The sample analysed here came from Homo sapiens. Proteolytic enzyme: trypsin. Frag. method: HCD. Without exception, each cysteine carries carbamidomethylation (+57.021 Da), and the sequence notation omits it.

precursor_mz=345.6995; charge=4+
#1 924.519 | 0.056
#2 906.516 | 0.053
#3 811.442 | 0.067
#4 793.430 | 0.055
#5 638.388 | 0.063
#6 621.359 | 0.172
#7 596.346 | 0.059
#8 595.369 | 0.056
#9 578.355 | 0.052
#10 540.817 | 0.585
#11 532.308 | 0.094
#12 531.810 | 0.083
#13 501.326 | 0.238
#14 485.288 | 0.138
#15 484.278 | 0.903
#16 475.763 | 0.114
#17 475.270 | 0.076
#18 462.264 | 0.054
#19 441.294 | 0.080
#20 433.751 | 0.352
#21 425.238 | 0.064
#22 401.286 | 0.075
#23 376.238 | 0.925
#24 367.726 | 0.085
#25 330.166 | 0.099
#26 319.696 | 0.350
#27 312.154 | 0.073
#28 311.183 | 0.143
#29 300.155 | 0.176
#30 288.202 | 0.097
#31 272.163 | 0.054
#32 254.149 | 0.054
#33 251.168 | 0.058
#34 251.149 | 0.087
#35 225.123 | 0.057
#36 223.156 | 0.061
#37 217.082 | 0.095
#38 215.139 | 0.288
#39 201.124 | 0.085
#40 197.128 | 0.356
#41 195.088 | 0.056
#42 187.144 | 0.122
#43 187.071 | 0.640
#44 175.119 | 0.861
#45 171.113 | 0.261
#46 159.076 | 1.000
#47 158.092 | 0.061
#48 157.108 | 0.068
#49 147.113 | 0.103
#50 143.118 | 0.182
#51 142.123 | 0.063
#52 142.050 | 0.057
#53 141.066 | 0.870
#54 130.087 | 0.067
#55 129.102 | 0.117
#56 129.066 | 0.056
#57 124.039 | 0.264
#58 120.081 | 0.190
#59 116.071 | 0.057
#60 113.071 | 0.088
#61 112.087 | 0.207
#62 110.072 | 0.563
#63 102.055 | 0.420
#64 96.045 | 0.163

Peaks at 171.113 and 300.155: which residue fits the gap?
Peak-to-peak difference 129.042; matches glutamate (E), residue mass 129.043.

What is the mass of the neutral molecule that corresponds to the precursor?
1378.769 Da, from (m/z − 1.00728) × 4.

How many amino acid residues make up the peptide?
Number of residues: 12.

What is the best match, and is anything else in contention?
- LGELTDLHGLRR | firm

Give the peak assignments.
102.055 imm E; 110.072 imm H; 112.087 imm R-NH3; 143.118 a2; 157.108 y1-H2O; 158.092 y1-NH3; 159.076 int(GE-CO); 171.113 b2; 175.119 y1; 187.071 int(GE); 187.144 int(LT-CO); 195.088 int(HG); 197.128 int(LT-H2O); 215.139 int(LT); 217.082 int(TD); 223.156 int(LH-CO); 251.149 int(LH); 251.168 y4++; 272.163 a3; 300.155 b3; 311.183 y5-NH3++; 312.154 int(LTD-H2O); 319.696 y5++; 330.166 int(LTD); 367.726 y6-NH3++; 376.238 y6++; 425.238 y7-NH3++; 433.751 y7++; 475.270 y8-H2O++; 475.763 y8-NH3++; 484.278 y8++; 501.326 y4; 531.810 y9-H2O++; 532.308 y9-NH3++; 540.817 y9++; 621.359 y5-NH3; 638.388 y5

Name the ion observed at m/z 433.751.
Ion y7++ is the peak at m/z 433.751: the last 7 residues (DLHGLRR), charge 2+.

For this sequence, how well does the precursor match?
The error is +0.6 ppm, given a calculated m/z of 345.6993.

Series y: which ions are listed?
y1, y4, y5, y6, y7, y8 and y9.

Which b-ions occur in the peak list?
b2 and b3.